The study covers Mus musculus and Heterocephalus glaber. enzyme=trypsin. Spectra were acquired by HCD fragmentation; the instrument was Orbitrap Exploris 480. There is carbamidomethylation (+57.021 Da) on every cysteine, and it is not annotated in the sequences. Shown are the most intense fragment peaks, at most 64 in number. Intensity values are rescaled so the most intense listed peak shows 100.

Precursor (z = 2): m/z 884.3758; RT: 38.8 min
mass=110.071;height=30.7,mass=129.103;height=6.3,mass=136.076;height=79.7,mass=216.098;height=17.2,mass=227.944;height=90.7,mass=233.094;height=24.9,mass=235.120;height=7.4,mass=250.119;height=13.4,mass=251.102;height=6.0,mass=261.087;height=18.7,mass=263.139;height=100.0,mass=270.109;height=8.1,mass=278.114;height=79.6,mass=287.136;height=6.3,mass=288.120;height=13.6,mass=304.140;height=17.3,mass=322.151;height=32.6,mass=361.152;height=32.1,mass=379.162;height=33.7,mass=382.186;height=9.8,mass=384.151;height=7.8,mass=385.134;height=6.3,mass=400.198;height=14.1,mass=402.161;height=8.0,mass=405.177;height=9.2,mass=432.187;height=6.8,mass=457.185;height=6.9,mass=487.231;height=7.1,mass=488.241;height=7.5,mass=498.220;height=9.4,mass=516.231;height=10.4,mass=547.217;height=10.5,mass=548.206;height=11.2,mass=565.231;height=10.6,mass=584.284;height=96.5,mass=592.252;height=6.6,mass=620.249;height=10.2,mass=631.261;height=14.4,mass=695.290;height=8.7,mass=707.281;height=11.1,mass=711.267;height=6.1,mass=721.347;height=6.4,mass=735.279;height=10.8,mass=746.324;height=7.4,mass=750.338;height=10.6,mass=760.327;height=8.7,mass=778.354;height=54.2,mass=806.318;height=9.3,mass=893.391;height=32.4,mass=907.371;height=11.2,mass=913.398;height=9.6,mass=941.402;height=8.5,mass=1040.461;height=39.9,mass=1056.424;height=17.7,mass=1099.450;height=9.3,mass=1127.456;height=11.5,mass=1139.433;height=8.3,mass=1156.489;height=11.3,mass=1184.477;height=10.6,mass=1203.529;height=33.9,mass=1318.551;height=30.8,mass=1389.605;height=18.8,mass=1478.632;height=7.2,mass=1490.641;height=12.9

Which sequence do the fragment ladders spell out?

The precursor m/z of 884.3758 at charge 2+ translates to a neutral mass of 1766.737 Da.

Reading the y ions from the C-terminus, with water plus a proton (19.018) as the start:
y2 263.139: +244.121 = a gap, perhaps F + P, or L/I + M
y3 400.198: +137.059 = H
y4 487.231: +87.033 = S
y5 584.284: +97.053 = P
y6 721.347: +137.063 = H
y7 778.354: +57.007 = G
y8 893.391: +115.037 = D
y9 1040.461: +147.070 = F
y10 1203.529: +163.068 = Y
y11 1318.551: +115.022 = D
y12 1389.605: +71.054 = A
y13 1490.641: +101.036 = T
How far from the last y ion to MH+? 277.10 = a gap, perhaps N + Y

b series | from N-terminus | start H+ (1.007):
b2 278.114: +277.107 = a gap, perhaps N + Y
b3 379.162: +101.048 = T
b? 565.231: +186.069 = a gap, perhaps W, or A + D, or E + G
b? 1184.477: +619.246 = a stretch that the mass alone does not identify

So far the sequence reads <gap 277.107>TADYFDGHPSH<gap 244.121>, with masses in place of the unread parts.

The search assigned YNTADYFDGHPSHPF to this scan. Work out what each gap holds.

YN weighs 277.106, for the gap of 277.107.
PF weighs 244.121, for the gap of 244.121.
Total: 1766.732 Da calculated, 1766.737 Da from the precursor.

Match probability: 99%
Peak labels: y2 +PF 263.139, y3 +H 400.198, y4 +S 487.231, y5 +P 584.284, y6 +H 721.347, y7 +G 778.354, y8 +D 893.391, y9 +F 1040.461, y10 +Y 1203.529, y11 +D 1318.551, y12 +A 1389.605, y12++ 695.290, y13 +T 1490.641, b2 +YN 278.114, b3 +T 379.162, b5 +AD 565.231, b10 1184.477, y3-H2O 382.186, b2-NH3 261.087, b3-H2O 361.152, b4-H2O 432.187, b5-H2O 547.217, b5-NH3 548.206, b6-NH3 711.267, a2 250.119, internal NT 216.098, internal HP 235.120, internal TAD-H2O 270.109, internal NTA 287.136, internal TAD 288.120, internal HPS-H2O 304.140, internal HPS 322.151, internal NTAD 402.161, internal FDGH 457.185, Imm-H 110.071, Imm-Y 136.076